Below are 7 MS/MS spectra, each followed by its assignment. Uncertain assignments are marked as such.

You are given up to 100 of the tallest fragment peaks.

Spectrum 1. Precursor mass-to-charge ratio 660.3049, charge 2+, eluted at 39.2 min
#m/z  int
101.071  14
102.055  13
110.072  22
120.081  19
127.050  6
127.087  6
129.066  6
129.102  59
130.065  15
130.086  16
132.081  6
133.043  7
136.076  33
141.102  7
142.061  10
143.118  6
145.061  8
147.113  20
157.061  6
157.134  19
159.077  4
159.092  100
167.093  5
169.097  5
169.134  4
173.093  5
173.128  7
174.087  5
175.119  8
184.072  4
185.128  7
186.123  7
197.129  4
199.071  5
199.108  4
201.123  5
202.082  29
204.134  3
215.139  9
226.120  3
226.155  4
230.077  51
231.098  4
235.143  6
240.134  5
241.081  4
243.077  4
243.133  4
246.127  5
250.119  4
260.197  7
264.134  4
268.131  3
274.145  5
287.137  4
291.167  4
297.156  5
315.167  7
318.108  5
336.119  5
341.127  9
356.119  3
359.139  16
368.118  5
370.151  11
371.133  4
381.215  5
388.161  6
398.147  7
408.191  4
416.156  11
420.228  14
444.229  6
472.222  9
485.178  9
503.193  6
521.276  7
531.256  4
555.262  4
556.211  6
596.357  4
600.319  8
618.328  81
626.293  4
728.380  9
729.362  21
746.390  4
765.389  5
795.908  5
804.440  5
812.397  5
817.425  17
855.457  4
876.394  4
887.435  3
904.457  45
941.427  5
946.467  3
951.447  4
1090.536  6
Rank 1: [Carbamidomethyl]-DGWSAQPTC[Carbamidomethyl]IK
ID confidence: 0.60
Competing matches: D[Carbamidomethyl]GWSAQPTC[Carbamidomethyl]IK [0.15]
Measured neutral mass: 1318.595 Da
Assigned peaks, taking the likeliest candidate: 147.113 [y1], 260.197 [y2], 420.228 [y3], 521.276 [y4], 618.328 [y5], 746.390 [y6], 817.425 [y7], 904.457 [y8], 1090.536 [y9], 230.077 [b2], 416.156 [b3], 503.193 [b4], 129.102 [y1-H2O], 130.086 [y1-NH3], 600.319 [y5-H2O], 728.380 [y6-H2O], 729.362 [y6-NH3], 887.435 [y8-NH3], 398.147 [b3-H2O], 485.178 [b4-H2O], 556.211 [b5-H2O], 145.061 [a1], 202.082 [a2], 388.161 [a3], 159.077 [internal SA], 199.108 [internal PT], 226.120 [internal QP], 287.137 [internal SAQ], 297.156 [internal AQP], 341.127 [internal PTC[Carbamidomethyl]-H2O], 359.139 [internal PTC[Carbamidomethyl]], 472.222 [internal PTC[Carbamidomethyl]I], 101.071 [imm Q], 133.043 [imm C(cam)], 159.092 [imm W]

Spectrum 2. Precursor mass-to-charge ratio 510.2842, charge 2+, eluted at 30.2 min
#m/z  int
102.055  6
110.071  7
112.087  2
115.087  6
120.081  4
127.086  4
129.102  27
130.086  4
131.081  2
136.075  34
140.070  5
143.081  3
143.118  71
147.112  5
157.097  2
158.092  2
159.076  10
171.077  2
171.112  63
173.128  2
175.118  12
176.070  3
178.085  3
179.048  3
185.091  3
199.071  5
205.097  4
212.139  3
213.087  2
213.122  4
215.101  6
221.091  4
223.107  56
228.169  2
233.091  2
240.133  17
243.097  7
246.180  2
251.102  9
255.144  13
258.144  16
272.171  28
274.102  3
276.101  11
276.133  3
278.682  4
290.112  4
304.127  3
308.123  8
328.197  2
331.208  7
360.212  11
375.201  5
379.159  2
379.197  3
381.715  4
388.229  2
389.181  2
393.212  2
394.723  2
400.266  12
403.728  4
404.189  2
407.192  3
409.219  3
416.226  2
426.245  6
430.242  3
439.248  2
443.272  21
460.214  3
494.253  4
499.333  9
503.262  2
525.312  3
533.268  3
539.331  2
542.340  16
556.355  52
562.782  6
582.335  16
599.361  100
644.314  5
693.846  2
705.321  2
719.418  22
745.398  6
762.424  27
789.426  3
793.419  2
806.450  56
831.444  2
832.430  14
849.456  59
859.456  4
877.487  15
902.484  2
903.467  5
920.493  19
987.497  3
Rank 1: VASYGVK[Carbamyl]PR
ID confidence: 0.90
Measured neutral mass: 1018.554 Da
Assigned peaks: 175.118 [y1], 272.171 [y2], 443.272 [y3], 542.340 [y4], 599.361 [y5], 762.424 [y6], 381.715 [y6^2], 849.456 [y7], 920.493 [y8], 171.112 [b2], 258.144 [b3], 158.092 [y1-NH3], 255.144 [y2-NH3], 426.245 [y3-NH3], 525.312 [y4-NH3], 582.335 [y5-NH3], 745.398 [y6-NH3], 831.444 [y7-H2O], 832.430 [y7-NH3], 416.226 [y7-H2O^2], 902.484 [y8-H2O], 903.467 [y8-NH3], 240.133 [b3-H2O], 460.214 [b5-H2O], 143.118 [a2], 129.102 [internal GV-CO], 131.081 [internal AS-CO], 157.097 [internal GV], 159.076 [internal AS], 221.091 [internal YG], 223.107 [internal SY-CO], 233.091 [internal SY-H2O], 251.102 [internal SY], 290.112 [internal SYG-H2O], 308.123 [internal SYG], 328.197 [internal GVK[Carbamyl]], 379.159 [internal ASYG], 407.192 [internal SYGV], 112.087 [imm R-NH3], 136.075 [imm Y]

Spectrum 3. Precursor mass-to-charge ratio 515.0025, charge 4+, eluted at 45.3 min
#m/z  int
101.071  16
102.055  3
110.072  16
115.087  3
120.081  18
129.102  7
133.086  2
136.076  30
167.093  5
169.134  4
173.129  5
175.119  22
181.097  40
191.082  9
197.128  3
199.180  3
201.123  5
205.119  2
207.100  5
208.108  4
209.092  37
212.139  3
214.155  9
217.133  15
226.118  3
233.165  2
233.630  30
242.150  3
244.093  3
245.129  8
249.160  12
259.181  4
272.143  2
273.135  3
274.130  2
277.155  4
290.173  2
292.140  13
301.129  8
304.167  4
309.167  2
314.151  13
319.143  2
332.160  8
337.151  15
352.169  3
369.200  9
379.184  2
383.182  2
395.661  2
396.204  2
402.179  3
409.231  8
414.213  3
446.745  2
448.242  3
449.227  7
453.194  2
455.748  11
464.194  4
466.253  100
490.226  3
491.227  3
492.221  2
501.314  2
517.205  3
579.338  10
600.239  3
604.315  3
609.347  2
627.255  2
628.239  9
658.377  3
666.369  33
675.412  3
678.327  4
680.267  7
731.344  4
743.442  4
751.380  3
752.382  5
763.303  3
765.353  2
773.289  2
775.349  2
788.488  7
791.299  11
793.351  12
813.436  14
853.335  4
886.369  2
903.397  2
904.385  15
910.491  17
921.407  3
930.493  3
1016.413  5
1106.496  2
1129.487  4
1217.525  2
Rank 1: EPQDTYHYLPFSLPH[Carbamidomethyl]R
ID confidence: 0.40
Measured neutral mass: 2055.981 Da
Assigned peaks: 175.119 [y1], 369.200 [y2], 466.253 [y3], 233.630 [y3^2], 579.338 [y4], 290.173 [y4^2], 666.369 [y5], 813.436 [y6], 910.491 [y7], 455.748 [y7^2], 304.167 [y7^3], 352.169 [y2-NH3], 448.242 [y3-H2O], 449.227 [y3-NH3], 446.745 [y7-H2O^2], 209.092 [b2-H2O], 337.151 [b3-H2O], 1016.413 [b8-H2O], 1129.487 [b9-H2O], 102.055 [a1], 173.129 [internal SL-CO], 201.123 [internal SL], 217.133 [internal PF-CO], 226.118 [internal PQ], 244.093 [internal QD], 245.129 [internal PF], 249.160 [internal YL-CO], 273.135 [internal YH-CO], 277.155 [internal YL], 292.140 [internal PH[Carbamidomethyl]], 301.129 [internal YH], 314.151 [internal PFS-H2O], 332.160 [internal PFS], 402.179 [internal TYH], 414.213 [internal HYL], 464.194 [internal YHY], 517.205 [internal DTYH], 101.071 [imm Q], 110.072 [imm H], 120.081 [imm F], 136.076 [imm Y]

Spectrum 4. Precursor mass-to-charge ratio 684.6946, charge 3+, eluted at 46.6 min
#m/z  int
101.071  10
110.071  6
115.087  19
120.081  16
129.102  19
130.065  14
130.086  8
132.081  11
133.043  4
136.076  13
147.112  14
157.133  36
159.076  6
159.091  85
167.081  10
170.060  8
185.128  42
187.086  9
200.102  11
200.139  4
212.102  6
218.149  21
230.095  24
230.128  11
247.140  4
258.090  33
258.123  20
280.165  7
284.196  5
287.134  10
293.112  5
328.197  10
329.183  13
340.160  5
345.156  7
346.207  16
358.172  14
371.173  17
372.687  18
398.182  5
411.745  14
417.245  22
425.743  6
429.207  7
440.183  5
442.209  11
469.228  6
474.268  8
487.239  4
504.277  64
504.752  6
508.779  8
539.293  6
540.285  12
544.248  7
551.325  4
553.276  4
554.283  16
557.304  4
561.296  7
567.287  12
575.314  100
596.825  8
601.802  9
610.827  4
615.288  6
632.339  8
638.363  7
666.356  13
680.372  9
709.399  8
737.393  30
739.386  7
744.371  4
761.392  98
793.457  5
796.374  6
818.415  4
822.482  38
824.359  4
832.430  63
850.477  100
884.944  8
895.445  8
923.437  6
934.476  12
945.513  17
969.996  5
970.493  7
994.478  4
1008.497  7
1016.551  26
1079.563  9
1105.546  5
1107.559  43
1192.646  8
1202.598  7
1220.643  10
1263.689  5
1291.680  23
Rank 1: LAVTTH[Carbamidomethyl]GLPC[Carbamidomethyl]LAWASAQAK
ID confidence: 0.70
Measured neutral mass: 2051.062 Da
Assigned peaks: 147.112 [y1], 218.149 [y2], 346.207 [y3], 417.245 [y4], 504.277 [y5], 575.314 [y6], 761.392 [y7], 832.430 [y8], 945.513 [y9], 1105.546 [y10], 553.276 [y10^2], 1202.598 [y11], 601.802 [y11^2], 884.944 [y16^2], 934.476 [y17^2], 969.996 [y18^2], 185.128 [b2], 284.196 [b3], 680.372 [b6], 737.393 [b7], 850.477 [b8], 425.743 [b8^2], 474.268 [b9^2], 1107.559 [b10], 554.283 [b10^2], 1220.643 [b11], 610.827 [b11^2], 1291.680 [b12], 739.386 [b13^2], 818.415 [b15^2], 129.102 [y1-H2O], 130.086 [y1-NH3], 200.139 [y2-H2O], 328.197 [y3-H2O], 329.183 [y3-NH3], 557.304 [y6-H2O], 744.371 [y7-NH3], 372.687 [y7-NH3^2], 157.133 [a2], 709.399 [a7], 822.482 [a8], 1079.563 [a10], 1192.646 [a11], 1263.689 [a12], 159.076 [internal AS], 200.102 [internal AQ], 230.095 [internal PC[Carbamidomethyl]-CO], 230.128 [internal AW-CO], 258.090 [internal PC[Carbamidomethyl]], 258.123 [internal AW], 287.134 [internal SAQ], 345.156 [internal C[Carbamidomethyl]LA], 358.172 [internal ASAQ], 371.173 [internal LPC[Carbamidomethyl]], 442.209 [internal PC[Carbamidomethyl]LA], 101.071 [imm Q], 110.071 [imm H], 133.043 [imm C(cam)], 159.091 [imm W], 970.493 [y18^2 iso1]

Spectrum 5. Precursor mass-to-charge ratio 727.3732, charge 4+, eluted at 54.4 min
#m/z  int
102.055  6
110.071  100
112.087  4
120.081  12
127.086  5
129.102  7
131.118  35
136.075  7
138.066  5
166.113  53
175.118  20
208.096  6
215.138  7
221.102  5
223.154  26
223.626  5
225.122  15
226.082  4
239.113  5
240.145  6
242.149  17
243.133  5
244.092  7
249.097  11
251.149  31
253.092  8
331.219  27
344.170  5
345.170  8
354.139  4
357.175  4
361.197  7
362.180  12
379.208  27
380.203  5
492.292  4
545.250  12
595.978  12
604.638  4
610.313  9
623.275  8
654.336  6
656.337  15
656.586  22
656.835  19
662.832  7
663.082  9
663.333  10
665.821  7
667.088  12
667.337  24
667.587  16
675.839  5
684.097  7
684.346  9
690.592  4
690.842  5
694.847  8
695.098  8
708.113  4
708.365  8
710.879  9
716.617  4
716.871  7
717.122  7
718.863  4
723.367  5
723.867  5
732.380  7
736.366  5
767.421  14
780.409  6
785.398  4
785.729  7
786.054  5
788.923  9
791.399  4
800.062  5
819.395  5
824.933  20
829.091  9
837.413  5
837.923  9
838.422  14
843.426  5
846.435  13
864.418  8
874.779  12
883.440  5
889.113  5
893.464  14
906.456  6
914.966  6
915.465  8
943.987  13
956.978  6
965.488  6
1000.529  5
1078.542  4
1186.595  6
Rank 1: unidentified
Measured neutral mass: 2905.464 Da

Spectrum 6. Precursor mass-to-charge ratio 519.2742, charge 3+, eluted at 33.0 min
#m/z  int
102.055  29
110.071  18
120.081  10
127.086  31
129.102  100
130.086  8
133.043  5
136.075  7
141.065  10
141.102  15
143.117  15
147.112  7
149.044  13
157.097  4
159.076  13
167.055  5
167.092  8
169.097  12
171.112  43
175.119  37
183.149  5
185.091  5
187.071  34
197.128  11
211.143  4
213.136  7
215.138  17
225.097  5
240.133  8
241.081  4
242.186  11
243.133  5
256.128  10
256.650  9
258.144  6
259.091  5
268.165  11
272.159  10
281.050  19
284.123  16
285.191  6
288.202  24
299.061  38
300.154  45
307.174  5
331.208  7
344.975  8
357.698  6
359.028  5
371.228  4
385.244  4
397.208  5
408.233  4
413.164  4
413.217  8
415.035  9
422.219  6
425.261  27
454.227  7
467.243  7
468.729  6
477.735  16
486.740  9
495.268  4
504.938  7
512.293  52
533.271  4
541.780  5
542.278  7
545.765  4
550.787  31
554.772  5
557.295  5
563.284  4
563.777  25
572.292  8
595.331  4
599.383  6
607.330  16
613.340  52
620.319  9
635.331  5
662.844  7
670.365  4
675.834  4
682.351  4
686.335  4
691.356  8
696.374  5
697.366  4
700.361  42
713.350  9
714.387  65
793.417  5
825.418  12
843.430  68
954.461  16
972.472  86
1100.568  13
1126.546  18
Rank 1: [Carbamyl]-IGEIKEETTSHLR
ID confidence: 0.90
Measured neutral mass: 1554.801 Da
Assigned peaks: 175.119 [y1], 288.202 [y2], 425.261 [y3], 213.136 [y3^2], 512.293 [y4], 256.650 [y4^2], 613.340 [y5], 307.174 [y5^2], 714.387 [y6], 357.698 [y6^2], 843.430 [y7], 422.219 [y7^2], 972.472 [y8], 486.740 [y8^2], 1100.568 [y9], 550.787 [y9^2], 607.330 [y10^2], 700.361 [y12^2], 467.243 [y12^3], 157.097 [b1], 691.356 [b12^2], 408.233 [y3-NH3], 495.268 [y4-NH3], 595.331 [y5-H2O], 696.374 [y6-H2O], 697.366 [y6-NH3], 825.418 [y7-H2O], 413.217 [y7-H2O^2], 954.461 [y8-H2O], 477.735 [y8-H2O^2], 541.780 [y9-H2O^2], 542.278 [y9-NH3^2], 662.844 [y11-H2O^2], 682.351 [b12-H2O^2], 129.102 [a1], 159.076 [internal GE-CO], 187.071 [internal GE], 215.138 [internal EI-CO], 225.097 [internal SH], 240.133 [internal KE-H2O], 241.081 [internal EE-H2O], 242.186 [internal IK], 243.133 [internal EI], 258.144 [internal KE], 259.091 [internal EE], 300.154 [internal GEI], 371.228 [internal EIK], 102.055 [imm E], 110.071 [imm H]

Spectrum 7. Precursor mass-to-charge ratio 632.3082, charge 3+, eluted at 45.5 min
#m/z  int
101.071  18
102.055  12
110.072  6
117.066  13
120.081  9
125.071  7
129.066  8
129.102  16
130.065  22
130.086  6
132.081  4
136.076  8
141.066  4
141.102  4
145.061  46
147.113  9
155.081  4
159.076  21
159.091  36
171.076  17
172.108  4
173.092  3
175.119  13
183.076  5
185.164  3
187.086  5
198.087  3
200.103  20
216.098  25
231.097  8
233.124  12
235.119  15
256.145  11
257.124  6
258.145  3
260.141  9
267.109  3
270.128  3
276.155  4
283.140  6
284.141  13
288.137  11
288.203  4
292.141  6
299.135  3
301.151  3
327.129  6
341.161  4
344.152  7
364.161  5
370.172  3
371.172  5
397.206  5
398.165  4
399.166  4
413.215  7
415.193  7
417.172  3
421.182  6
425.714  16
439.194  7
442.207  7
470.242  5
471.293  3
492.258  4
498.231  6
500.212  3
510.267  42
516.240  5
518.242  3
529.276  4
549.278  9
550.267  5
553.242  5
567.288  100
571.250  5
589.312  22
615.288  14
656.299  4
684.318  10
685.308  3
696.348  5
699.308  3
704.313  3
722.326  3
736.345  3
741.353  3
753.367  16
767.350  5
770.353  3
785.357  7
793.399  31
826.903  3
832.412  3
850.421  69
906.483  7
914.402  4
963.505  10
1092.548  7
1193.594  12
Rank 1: SGAQATWTELPWPH[Carbamidomethyl]EK
ID confidence: 0.70
Measured neutral mass: 1893.903 Da
Assigned peaks: 147.113 [y1], 276.155 [y2], 567.288 [y4], 753.367 [y5], 850.421 [y6], 425.714 [y6^2], 963.505 [y7], 1092.548 [y8], 1193.594 [y9], 145.061 [b2], 216.098 [b3], 415.193 [b5], 516.240 [b6], 129.102 [y1-H2O], 130.086 [y1-NH3], 258.145 [y2-H2O], 549.278 [y4-H2O], 550.267 [y4-NH3], 736.345 [y5-NH3], 832.412 [y6-H2O], 198.087 [b3-H2O], 327.129 [b4-NH3], 398.165 [b5-NH3], 498.231 [b6-H2O], 785.357 [b8-H2O], 914.402 [b9-H2O], 117.066 [a2], 129.066 [internal GA], 155.081 [internal AT-H2O], 172.108 [internal AQ-CO], 173.092 [internal AT], 200.103 [internal AQ], 231.097 [internal TE], 256.145 [internal PW-CO], 257.124 [internal GAQ], 260.141 [internal TW-CO], 283.140 [internal QAT-H2O], 284.141 [internal PW], 288.137 [internal TW], 292.141 [internal PH[Carbamidomethyl]], 301.151 [internal QAT], 421.182 [internal PH[Carbamidomethyl]E], 704.313 [internal PWPH[Carbamidomethyl]E], 101.071 [imm Q], 102.055 [imm E], 110.072 [imm H], 159.091 [imm W]

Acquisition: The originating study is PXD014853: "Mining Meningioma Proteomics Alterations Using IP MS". The sample was sourced from Homo sapiens. Experimental condition: material: brain tumor tissue lysate; treatment: immunoprecipitation with anti-ANXA2 antibody; extract: ANXA2 immunoprecipitate, SDS-PAGE separated. The proteins were cleaved with trypsin. Spectra from Q Exactive, fragmentation method HCD.